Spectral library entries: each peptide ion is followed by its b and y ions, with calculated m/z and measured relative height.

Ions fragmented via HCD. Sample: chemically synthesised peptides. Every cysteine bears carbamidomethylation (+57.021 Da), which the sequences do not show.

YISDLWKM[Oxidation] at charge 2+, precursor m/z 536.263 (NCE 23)
```text
    166.053 | 0.27 y(1)
    277.155 | 0.29 b(2)
    294.148 | 0.07 y(2)
    364.187 | 0.03 b(3)
    398.189 | 0.02 y(6)²⁺
    479.214 | 0.03 b(4)
    480.228 | 0.07 y(3)
    593.312 | 0.05 y(4)
    708.339 | 0.06 y(5)
    778.377 | 0.05 b(6)
    795.371 | 1.00 y(6)
    906.472 | 0.06 b(7)
    908.455 | 0.08 y(7)
```

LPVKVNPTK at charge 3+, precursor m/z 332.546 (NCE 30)
```text
    147.113 | 0.38 y(1)
    173.110 | 0.11 y(3)²⁺
    211.144 | 0.06 b(2)
    248.160 | 0.18 y(2)
    343.713 | 0.21 y(6)²⁺
    345.213 | 0.61 y(3)
    393.248 | 0.39 y(7)²⁺
    441.774 | 0.44 y(8)²⁺
    459.256 | 0.31 y(4)
    558.325 | 0.55 y(5)
    686.420 | 1.00 y(6)
    785.488 | 0.41 y(7)
```

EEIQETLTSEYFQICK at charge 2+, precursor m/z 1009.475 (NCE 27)
```text
    147.113 | 0.11 y(1)
    259.092 | 0.47 b(2)
    307.143 | 0.72 y(2)
    372.177 | 0.14 b(3)
    420.228 | 0.33 y(3)
    500.235 | 0.12 b(4)
    548.286 | 0.29 y(4)
    695.354 | 0.38 y(5)
    730.325 | 0.20 b(6)
    843.409 | 0.08 b(7)
    858.418 | 0.24 y(6)
    944.457 | 0.09 b(8)
    987.460 | 0.23 y(7)
    1074.492 | 0.70 y(8)
    1175.540 | 1.00 y(9)
    1288.624 | 0.55 y(10)
    1389.672 | 0.61 y(11)
    1518.714 | 0.45 y(12)
    1646.773 | 0.19 y(13)
```

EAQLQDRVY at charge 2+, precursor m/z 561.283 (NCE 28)
```text
    182.081 | 0.79 y(1)
    201.087 | 0.07 b(2)
    281.150 | 0.07 y(2)
    329.146 | 0.21 b(3)
    421.212 | 0.07 b(7)²⁺
    437.251 | 0.14 y(3)
    442.230 | 0.07 b(4)
    470.746 | 0.18 b(8)²⁺
    552.278 | 1.00 y(4)
    680.336 | 0.89 y(5)
    793.420 | 0.71 y(6)
    841.416 | 0.07 b(7)
    921.479 | 0.25 y(7)
    940.485 | 0.25 b(8)
```

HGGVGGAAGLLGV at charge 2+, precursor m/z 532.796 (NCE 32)
```text
    118.086 | 0.08 y(1)
    175.108 | 0.24 y(2)
    288.192 | 0.15 y(3)
    304.151 | 0.12 b(8)²⁺
    332.662 | 0.21 b(9)²⁺
    351.178 | 0.02 b(4)
    389.204 | 0.15 b(10)²⁺
    408.199 | 0.01 b(5)
    445.746 | 0.04 b(11)²⁺
    474.257 | 0.02 b(12)²⁺
    536.258 | 0.06 b(7)
    607.295 | 0.07 b(8)
    664.316 | 0.80 b(9)
    777.400 | 1.00 b(10)
    890.484 | 0.29 b(11)
    947.506 | 0.10 b(12)
```

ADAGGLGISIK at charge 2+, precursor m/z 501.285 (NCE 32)
```text
    147.113 | 0.19 y(1)
    187.071 | 1.00 b(2)
    258.108 | 0.15 b(3)
    260.197 | 0.09 y(2)
    315.130 | 0.04 b(4)
    315.713 | 0.02 y(6)²⁺
    347.229 | 0.40 y(3)
    372.151 | 0.03 b(5)
    372.734 | 0.01 y(8)²⁺
    408.253 | 0.03 y(9)²⁺
    460.313 | 0.07 y(4)
    517.334 | 0.60 y(5)
    542.257 | 0.01 b(7)
    630.419 | 0.15 y(6)
    687.440 | 0.41 y(7)
    744.461 | 0.81 y(8)
    815.499 | 0.56 y(9)
    930.525 | 0.11 y(10)
```

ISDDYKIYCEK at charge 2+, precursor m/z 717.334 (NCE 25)
```text
    147.113 | 0.09 y(1)
    201.123 | 0.14 b(2)
    276.155 | 0.07 y(2)
    316.150 | 0.04 b(3)
    420.718 | 0.01 y(6)²⁺
    431.177 | 0.19 b(4)
    436.186 | 0.14 y(3)
    502.250 | 0.10 y(7)²⁺
    559.763 | 0.14 y(8)²⁺
    594.241 | 0.08 b(5)
    599.249 | 0.34 y(4)
    617.276 | 0.35 y(9)²⁺
    660.792 | 1.00 y(10)²⁺
    712.333 | 0.33 y(5)
    722.336 | 0.09 b(6)
    835.420 | 0.15 b(7)
    840.428 | 0.24 y(6)
    998.483 | 0.06 b(8)
    1003.492 | 0.23 y(7)
    1118.519 | 0.07 y(8)
    1158.514 | 0.04 b(9)
    1233.546 | 0.16 y(9)
    1287.556 | 0.07 b(10)
    1320.578 | 0.13 y(10)
```

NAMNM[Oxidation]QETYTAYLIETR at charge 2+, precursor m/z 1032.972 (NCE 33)
```text
    175.119 | 0.27 y(1)
    186.087 | 0.33 b(2)
    276.167 | 0.56 y(2)
    317.128 | 0.35 b(3)
    405.209 | 0.78 y(3)
    431.171 | 0.14 b(4)
    518.293 | 0.55 y(4)
    578.206 | 0.15 b(5)
    631.377 | 0.58 y(5)
    706.265 | 0.03 b(6)
    794.441 | 0.48 y(6)
    865.478 | 0.58 y(7)
    966.525 | 0.92 y(8)
    1129.589 | 0.72 y(9)
    1230.636 | 1.00 y(10)
    1359.679 | 0.64 y(11)
    1487.738 | 0.35 y(12)
    1634.773 | 0.04 y(13)
```

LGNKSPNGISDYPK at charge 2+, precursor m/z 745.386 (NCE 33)
```text
    147.113 | 0.12 y(1)
    171.113 | 0.12 b(2)
    244.166 | 0.65 y(2)
    285.156 | 0.23 b(3)
    407.229 | 0.32 y(3)
    413.251 | 0.27 b(4)
    495.748 | 0.04 y(9)²⁺
    500.283 | 0.49 b(5)
    522.256 | 0.06 y(4)
    539.264 | 0.02 y(10)²⁺
    603.312 | 0.08 y(11)²⁺
    609.288 | 0.20 y(5)
    660.333 | 0.06 y(12)²⁺
    688.844 | 0.10 y(13)²⁺
    722.372 | 0.02 y(6)
    768.400 | 0.03 b(8)
    779.393 | 0.09 y(7)
    881.484 | 0.05 b(9)
    893.436 | 0.07 y(8)
    990.489 | 1.00 y(9)
    1077.521 | 0.60 y(10)
    1083.543 | 0.09 b(11)
    1205.616 | 0.04 y(11)
    1246.606 | 0.13 b(12)
```

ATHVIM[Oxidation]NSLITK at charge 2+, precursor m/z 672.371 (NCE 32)
```text
    147.113 | 0.23 y(1)
    173.092 | 0.03 b(2)
    248.160 | 0.61 y(2)
    310.151 | 1.00 b(3)
    361.245 | 0.20 y(3)
    392.195 | 0.01 b(7)²⁺
    409.219 | 0.53 b(4)
    435.711 | 0.10 b(8)²⁺
    474.329 | 0.06 y(4)
    492.253 | 0.02 b(9)²⁺
    522.303 | 0.18 b(5)
    561.361 | 0.04 y(5)
    586.329 | 0.59 y(10)²⁺
    599.318 | 0.02 b(11)²⁺
    636.853 | 0.11 y(11)²⁺
    669.339 | 0.07 b(6)
    675.404 | 0.11 y(6)
    783.382 | 0.07 b(7)
    822.439 | 0.23 y(7)
    870.414 | 0.17 b(8)
    935.523 | 0.58 y(8)
    983.498 | 0.16 b(9)
    1034.591 | 0.34 y(9)
    1096.582 | 0.10 b(10)
    1171.650 | 0.04 y(10)
    1197.630 | 0.02 b(11)
```